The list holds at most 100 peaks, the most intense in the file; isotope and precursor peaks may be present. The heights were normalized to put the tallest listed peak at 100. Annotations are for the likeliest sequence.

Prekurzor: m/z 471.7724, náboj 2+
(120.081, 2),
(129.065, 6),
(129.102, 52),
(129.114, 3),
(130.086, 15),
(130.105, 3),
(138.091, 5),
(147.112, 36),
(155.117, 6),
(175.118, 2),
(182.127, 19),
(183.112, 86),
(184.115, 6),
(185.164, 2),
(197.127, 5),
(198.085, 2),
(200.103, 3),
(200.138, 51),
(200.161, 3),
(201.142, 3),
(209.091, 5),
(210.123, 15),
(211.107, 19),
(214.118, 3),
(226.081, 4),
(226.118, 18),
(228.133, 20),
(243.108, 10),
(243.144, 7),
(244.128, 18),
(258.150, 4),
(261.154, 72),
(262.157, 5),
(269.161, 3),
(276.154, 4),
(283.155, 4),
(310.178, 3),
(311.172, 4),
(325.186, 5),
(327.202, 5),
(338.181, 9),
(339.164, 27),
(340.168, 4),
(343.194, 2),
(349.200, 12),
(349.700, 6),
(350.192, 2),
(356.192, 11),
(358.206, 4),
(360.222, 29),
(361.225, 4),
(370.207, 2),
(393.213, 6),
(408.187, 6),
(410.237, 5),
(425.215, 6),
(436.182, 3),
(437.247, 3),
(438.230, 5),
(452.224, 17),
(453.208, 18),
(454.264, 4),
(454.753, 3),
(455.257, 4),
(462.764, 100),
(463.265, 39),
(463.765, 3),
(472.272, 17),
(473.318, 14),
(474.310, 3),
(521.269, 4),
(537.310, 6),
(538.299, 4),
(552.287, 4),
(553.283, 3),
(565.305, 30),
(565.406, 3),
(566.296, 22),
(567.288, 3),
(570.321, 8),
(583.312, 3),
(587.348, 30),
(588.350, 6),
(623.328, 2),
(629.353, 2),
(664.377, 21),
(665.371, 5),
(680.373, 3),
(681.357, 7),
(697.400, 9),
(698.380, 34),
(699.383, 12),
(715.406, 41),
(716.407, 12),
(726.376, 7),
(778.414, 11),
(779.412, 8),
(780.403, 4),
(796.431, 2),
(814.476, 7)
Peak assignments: 147.112 -> y1 +K; 261.154 -> y2 +N; 587.348 -> y5 +VNL; 814.476 -> y7 +NL; 243.108 -> b2 +QN; 356.192 -> b3 +L; 455.257 -> b4 +V; 796.431 -> b7 +NLN; 129.102 -> y1-H2O; 130.086 -> y1-NH3; 243.144 -> y2-H2O; 244.128 -> y2-NH3; 570.321 -> y5-NH3; 226.081 -> b2-NH3; 338.181 -> b3-H2O; 339.164 -> b3-NH3; 437.247 -> b4-H2O; 438.230 -> b4-NH3; 664.377 -> b6-H2O; 778.414 -> b7-H2O; 462.764 -> p-H2O++; 327.202 -> int NLV; 130.105 -> y1-H2O 13C; 262.157 -> y2 13C; 340.168 -> b3-NH3 13C; 463.265 -> p-H2O++ 13C; 463.765 -> p-H2O++ 13C2; 588.350 -> y5 13C; 779.412 -> b7-H2O 13C
Candidate sequences:
1. QNLVNLNK (confidence 0.60)
2. QNLVNNLK (confidence 0.10)
3. anything else (confidence 0.30)
Neutral mass: 941.530 Da

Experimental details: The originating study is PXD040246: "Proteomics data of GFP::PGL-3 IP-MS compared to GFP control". The sample was sourced from Caenorhabditis elegans. Sample conditions: material: embryos; treatment: heat stress (26 °C); extract: GFP-Trap immunoprecipitation. Protein digestion was performed with trypsin. Acquired on Orbitrap Exploris 480 with HCD.